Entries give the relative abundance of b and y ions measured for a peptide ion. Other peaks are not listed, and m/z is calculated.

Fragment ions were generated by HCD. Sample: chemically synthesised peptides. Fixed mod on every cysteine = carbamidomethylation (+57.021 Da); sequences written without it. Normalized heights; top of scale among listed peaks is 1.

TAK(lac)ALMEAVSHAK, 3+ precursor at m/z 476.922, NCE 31
147.113 1.000 y1
173.092 0.565 b2
218.150 0.167 y2
355.209 0.473 y3
373.208 0.338 b3
436.718 0.080 y8^2
442.241 0.484 y4
493.260 0.083 y9^2
528.779 0.156 y10^2
541.309 0.547 y5
557.329 0.288 b5
612.346 0.386 y6
641.827 0.028 b12^2
664.356 0.533 y12^2
688.370 0.092 b6
741.389 0.448 y7
817.412 0.135 b7
872.429 0.218 y8
888.450 0.015 b8
1056.551 0.021 y10
1074.550 0.029 b10

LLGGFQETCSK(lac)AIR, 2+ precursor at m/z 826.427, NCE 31
175.119 1.000 y1
227.175 0.681 b2
284.197 0.202 b3
288.203 0.318 y2
341.218 0.199 b4
359.240 0.519 y3
488.287 0.176 b5
518.758 0.003 y8^2
559.356 0.277 y4
616.345 0.037 b6
646.388 0.452 y5
656.322 0.005 y10^2
684.832 0.157 y11^2
713.343 0.019 y12^2
745.388 0.050 b7
806.419 0.019 y6
1164.568 0.014 y9
1311.636 0.005 y10
1368.658 0.359 y11
1425.679 0.260 y12
1538.763 0.010 y13

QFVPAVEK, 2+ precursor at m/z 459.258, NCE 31
147.113 0.447 y1
272.160 0.344 y5^2
276.155 0.246 y2
321.695 0.013 y6^2
375.224 0.251 y3
446.261 0.122 y4
543.314 1.000 y5
642.382 0.223 y6
771.404 0.012 b7
789.451 0.039 y7

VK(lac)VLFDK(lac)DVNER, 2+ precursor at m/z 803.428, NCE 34
175.119 0.297 y1
300.192 1.000 b2
304.162 0.026 y2
399.260 0.447 b3
418.204 0.092 y3
512.344 0.052 b4
517.273 0.208 y4
632.300 0.082 y5
832.416 0.354 y6
947.443 0.289 y7
1094.511 0.702 y8
1207.595 0.829 y9
1306.664 0.858 y10
1506.780 0.021 y11

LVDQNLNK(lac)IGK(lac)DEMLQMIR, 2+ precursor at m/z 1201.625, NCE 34
175.119 0.236 y1
213.160 0.104 b2
419.243 0.081 y3
547.302 0.127 y4
570.288 0.090 b5
660.386 0.075 y5
791.427 0.112 y6
920.469 0.283 y7
997.531 0.071 b8
1035.496 0.121 y8
1235.612 0.072 y9
1292.634 1.000 y10
1405.718 0.360 y11
1605.834 0.127 y12
1719.877 0.217 y13